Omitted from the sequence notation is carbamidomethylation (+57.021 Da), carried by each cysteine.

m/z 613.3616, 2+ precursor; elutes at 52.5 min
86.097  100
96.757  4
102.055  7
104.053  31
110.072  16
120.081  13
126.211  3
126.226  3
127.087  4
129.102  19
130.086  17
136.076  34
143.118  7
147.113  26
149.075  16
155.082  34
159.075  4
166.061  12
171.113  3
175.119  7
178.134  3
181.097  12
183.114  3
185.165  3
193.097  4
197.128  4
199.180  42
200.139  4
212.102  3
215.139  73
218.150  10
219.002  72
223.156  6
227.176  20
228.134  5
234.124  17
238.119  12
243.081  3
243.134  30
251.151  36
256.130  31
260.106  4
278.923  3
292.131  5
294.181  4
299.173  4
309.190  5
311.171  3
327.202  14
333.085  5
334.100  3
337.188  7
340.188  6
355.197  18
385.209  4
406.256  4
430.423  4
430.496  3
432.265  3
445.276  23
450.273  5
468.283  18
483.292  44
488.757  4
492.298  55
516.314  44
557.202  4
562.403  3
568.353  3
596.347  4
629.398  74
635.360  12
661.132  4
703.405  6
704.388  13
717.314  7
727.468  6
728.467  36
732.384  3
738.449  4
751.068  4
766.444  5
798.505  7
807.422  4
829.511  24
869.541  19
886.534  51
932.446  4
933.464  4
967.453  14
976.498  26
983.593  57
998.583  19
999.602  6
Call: LEPGTVLAGGIAK (prob. 0.99)
Mods: none; Formula: C55H96N14O17; Precursor mass error: +0.7 ppm; Matched intensity: 58%; Cleavages seen: 9 of 12; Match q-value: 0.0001; From protein: Hephaestus, isoform Y (heph, A0A0B4K6W9); Observed mass: 1224.709 Da; Order not fixed by the main ion series: L1-E2, G9-I11
Fragment annotation: 86.10 L/I immonium, 102.06 E immonium, 127.09 internal-PG-28, 129.10 y(1)-18, 130.09 y(1)-17, 143.12 internal-GI-28, 147.11 y(1), 155.08 internal-PG, 159.08 internal-GT, 171.11 internal-GI, 200.14 y(2)-18, 215.14 a(2), 218.15 y(2), 228.13 internal-GGI, 238.12 internal-PGT-18, 243.13 b(2), 256.13 internal-PGT, 299.17 internal-LAGG, 340.19 b(3), 355.20 internal-PGTV, 406.26 y(9)-18(2+), 445.28 y(5), 468.28 internal-PGTVL, 483.29 y(11)-18(2+), 492.30 y(11)(2+), 516.31 y(6), 629.40 y(7), 728.47 y(8), 829.51 y(9), 886.53 y(10), 983.59 y(11)

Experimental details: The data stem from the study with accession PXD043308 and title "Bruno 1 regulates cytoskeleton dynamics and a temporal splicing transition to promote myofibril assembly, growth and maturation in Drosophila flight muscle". Source species: Drosophila melanogaster. Experimental condition: material: flight muscle. Digestion enzyme: trypsin. Fragmentation: HCD; instrument: Q Exactive HF.